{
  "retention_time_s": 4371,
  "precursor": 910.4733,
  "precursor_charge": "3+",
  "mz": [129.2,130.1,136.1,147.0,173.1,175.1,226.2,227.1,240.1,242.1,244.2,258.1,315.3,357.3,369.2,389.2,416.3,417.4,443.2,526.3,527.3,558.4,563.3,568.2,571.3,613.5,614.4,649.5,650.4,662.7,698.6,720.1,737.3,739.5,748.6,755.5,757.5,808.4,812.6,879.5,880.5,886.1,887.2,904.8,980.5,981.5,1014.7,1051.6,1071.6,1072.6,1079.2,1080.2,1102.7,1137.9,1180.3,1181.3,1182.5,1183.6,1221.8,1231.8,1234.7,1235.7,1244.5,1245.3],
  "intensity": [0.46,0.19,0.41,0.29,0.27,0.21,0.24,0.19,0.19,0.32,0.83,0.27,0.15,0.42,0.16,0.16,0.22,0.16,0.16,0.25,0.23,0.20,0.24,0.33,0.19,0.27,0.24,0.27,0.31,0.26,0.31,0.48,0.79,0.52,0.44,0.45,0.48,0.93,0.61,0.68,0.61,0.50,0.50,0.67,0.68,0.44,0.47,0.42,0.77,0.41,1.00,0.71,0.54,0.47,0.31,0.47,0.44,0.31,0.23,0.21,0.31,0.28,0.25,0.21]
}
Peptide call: IQFHNVKPECLDAYNSLTEAVLPK
ID confidence: 0.99
PTMs: none
Elemental formula: C123H193N31O37S
Mass error: +3.2 ppm
Source protein: Protein NipSnap homolog 1 (Nipsnap1, O55125)
Protein's organism: Mus musculus
Neutral mass: 2728.398 Da
Stretches of unproven order: I1-Q2, N5-V6, K7-A13, S16-L17, T18-A20
Matched peaks:
m/z 129.2: y1-H2O
m/z 136.1: immonium Y
m/z 147.0: y1
m/z 226.2: y2-H2O
m/z 242.1: b2
m/z 244.2: y2
m/z 357.3: y3
m/z 389.2: b3
m/z 526.3: b4
m/z 739.5: b6
m/z 748.6: b13^2
m/z 757.5: y7
m/z 887.2: b15^2
m/z 904.8: parent-H2O^3
m/z 1071.6: y10
m/z 1072.6: y10+i
m/z 1102.7: y20^2
m/z 1137.9: b20^2
m/z 1234.7: y11
m/z 1235.7: y11+i
m/z 1244.5: y22^2

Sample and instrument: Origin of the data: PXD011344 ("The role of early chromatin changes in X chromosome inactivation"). Taxonomy: Mus musculus. The sample: strain: TX1072 female embryonic stem cell line or derived clone; material: embryonic stem cell nuclear extract; extract: anti-FLAG immunoprecipitation, on-bead digest. Enzyme used for proteolysis: trypsin. Spectra were recorded on Orbitrap Fusion using HCD fragmentation. Fragment m/z values are accurate only to about 0.5.